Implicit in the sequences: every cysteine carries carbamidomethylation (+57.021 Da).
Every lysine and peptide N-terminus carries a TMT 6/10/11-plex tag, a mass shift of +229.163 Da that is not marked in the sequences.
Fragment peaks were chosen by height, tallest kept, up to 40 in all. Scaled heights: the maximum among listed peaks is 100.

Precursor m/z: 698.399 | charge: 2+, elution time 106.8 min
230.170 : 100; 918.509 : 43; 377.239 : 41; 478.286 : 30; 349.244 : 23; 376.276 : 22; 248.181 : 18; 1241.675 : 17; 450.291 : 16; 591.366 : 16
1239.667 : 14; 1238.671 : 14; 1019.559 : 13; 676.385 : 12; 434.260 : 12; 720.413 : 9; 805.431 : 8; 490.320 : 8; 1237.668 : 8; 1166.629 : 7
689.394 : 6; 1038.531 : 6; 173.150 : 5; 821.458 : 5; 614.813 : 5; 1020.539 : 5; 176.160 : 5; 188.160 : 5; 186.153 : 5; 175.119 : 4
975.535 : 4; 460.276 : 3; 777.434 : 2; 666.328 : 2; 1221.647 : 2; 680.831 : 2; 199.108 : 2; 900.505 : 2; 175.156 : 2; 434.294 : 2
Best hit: FTPTETNK - secure, 99%
Molecular formula: C57[13C]8H104N12[15N]2O19; Protein's organism: Homo sapiens
Peak identities: 199.108 (int TP), 230.170 (tag ion), 349.244 (a1+), 376.276 (y1+), 377.239 (b1+), 450.291 (a2+), 460.276 (b2-H2O+), 478.286 (b2+), 490.320 (y2+), 591.366 (y3+), 676.385 (b4+), 689.394 (prec-H2O++), 720.413 (y4+), 777.434 (a5+), 805.431 (b5+), 821.458 (y5+), 900.505 (y6-H2O+), 918.509 (y6+), 1019.559 (y7+)

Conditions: The specimen is from Homo sapiens. Experimental condition: material: lung tissue; clinical group: never-smoker lung adenocarcinoma without EGFR or ALK alteration; extract: tryptic peptides, high-pH reversed-phase fraction, global proteome; fraction: 4. Protease used: trypsin. Which instrument and fragmentation? Q Exactive and HCD.